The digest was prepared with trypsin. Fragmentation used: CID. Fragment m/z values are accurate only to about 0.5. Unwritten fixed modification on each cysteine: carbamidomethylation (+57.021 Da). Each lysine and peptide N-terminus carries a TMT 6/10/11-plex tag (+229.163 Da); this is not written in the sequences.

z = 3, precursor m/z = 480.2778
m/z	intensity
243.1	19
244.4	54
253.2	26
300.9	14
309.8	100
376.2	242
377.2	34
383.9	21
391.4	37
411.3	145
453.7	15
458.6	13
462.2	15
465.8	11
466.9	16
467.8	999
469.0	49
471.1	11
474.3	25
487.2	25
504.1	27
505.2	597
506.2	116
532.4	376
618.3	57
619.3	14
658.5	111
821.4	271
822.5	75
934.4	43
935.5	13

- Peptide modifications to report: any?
  Negative.

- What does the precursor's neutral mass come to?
  Mass (neutral) 1437.812 Da, computed as (m/z − 1.00728) × 3.

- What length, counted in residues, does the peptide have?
  Peptide length = 8 residues.

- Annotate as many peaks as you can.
  y1 = 376.2 | y2 = 505.2 | y2^2+ = 253.2 | y3 = 618.3 | y3^2+ = 309.8 | y4^2+ = 391.4 | b4 = 658.5 | b5 = 821.4 | b5^2+ = 411.3 | b6 = 934.4 | b6^2+ = 467.8 | b7^2+ = 532.4 | y2-H2O = 487.2 | p-H2O^3+ = 474.3 | y1 iso1 = 377.2 | y2 iso1 = 506.2 | y3 iso1 = 619.3 | b5 iso1 = 822.5 | b6 iso1 = 935.5

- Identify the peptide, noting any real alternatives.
  GLEEYLEK
ID confidence: confident, 99%

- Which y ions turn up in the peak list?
  y1, y2, y3 and y4.

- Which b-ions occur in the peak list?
  b4, b5, b6 and b7.

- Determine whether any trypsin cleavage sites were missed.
  Zero missed sites.